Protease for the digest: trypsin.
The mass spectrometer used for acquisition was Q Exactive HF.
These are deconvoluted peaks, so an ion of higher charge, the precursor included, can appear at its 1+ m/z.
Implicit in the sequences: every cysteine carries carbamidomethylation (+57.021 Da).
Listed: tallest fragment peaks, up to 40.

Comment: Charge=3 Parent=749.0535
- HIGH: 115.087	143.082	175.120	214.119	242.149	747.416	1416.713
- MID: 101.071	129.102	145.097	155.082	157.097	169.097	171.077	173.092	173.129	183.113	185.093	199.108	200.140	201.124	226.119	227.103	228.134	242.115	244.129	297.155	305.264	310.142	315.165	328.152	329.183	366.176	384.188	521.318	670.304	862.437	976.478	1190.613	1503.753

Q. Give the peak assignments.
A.
- 101.071: imm(Q)
- 115.087: a2
- 143.082: b2
- 145.097: int(AT-CO)
- 155.082: int(AT-H2O)
- 157.097: int(SP-CO)
- 173.092: int(AT)
- 173.129: int(SI-CO)
- 175.120: y1
- 183.113: int(SI-H2O)
- 185.093: int(SP)
- 199.108: int(PE-CO)
- 200.140: int(QV-CO)
- 201.124: int(SI)
- 214.119: b3
- 226.119: int(AAT-H2O)
- 227.103: int(PE)
- 228.134: int(QV)
- 242.149: int(IQ)
- 244.129: int(AAT)
- 297.155: b4-H2O
- 310.142: int(PET-H2O)
- 315.165: b4
- 328.152: int(PET)
- 329.183: int(SIQ)
- 384.188: b5-H2O
- 521.318: y4
- 670.304: int(PETLND)
- 747.416: y6
- 862.437: y7
- 976.478: y8
- 1190.613: y10
- 1416.713: y12
- 1503.753: y13

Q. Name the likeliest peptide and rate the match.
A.
1. AAATSIQVSPETLNDPEAFKR (0.99)